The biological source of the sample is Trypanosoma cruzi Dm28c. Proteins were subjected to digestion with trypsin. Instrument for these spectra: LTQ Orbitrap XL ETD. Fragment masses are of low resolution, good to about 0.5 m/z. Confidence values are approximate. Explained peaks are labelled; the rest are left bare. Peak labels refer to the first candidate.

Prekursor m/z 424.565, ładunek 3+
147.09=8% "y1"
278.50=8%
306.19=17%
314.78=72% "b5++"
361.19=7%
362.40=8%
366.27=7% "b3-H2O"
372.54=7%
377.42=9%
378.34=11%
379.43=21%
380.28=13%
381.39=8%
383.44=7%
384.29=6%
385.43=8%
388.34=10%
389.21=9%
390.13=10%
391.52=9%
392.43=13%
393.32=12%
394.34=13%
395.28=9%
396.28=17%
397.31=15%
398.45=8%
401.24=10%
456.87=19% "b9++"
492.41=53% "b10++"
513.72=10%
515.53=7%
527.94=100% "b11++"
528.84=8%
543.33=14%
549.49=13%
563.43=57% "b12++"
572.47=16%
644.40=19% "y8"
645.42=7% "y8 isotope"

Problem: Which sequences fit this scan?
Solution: ARREDAAAAAAAK
Estimated confidence: very high
Lower-ranked matches: -

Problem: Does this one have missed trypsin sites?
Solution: 2 skipped, after R2 and R3.

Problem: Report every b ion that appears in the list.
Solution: b5, b9, b10, b11 and b12.